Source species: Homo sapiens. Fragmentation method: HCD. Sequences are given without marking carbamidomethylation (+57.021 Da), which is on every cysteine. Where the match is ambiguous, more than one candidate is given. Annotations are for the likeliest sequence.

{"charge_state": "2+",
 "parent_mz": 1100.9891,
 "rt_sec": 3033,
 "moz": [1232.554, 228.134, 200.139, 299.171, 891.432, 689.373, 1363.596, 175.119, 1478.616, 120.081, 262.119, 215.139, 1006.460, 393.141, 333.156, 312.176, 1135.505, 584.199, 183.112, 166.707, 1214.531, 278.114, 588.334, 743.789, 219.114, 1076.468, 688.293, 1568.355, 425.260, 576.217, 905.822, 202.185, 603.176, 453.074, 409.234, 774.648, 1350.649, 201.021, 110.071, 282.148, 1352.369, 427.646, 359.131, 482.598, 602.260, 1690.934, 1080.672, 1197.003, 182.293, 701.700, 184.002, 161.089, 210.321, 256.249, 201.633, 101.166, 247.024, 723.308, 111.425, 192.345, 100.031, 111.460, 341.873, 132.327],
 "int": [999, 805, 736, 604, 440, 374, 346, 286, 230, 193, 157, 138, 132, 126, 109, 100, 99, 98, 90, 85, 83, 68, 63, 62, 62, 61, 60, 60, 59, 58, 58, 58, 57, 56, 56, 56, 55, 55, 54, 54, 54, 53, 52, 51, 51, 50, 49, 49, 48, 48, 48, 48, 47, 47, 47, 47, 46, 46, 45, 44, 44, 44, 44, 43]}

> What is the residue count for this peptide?
18 residues in total.

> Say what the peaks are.
175.119 y1, 312.176 y2, 425.260 y3, 689.373 y5, 891.432 y7, 1006.460 y8, 1135.505 y9, 1232.554 y10, 1363.596 y11, 1478.616 y12, 228.134 b2, 299.171 b3, 1214.531 y10-H2O, 282.148 b3-NH3, 200.139 a2, 219.114 int. AF, 262.119 int. FN, 278.114 int. NY, 333.156 int. AFN, 393.141 int. NYD, 110.071 imm. H, 120.081 imm. F

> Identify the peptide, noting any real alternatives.
NIAFNYDMPEDSDTYLHR [99%]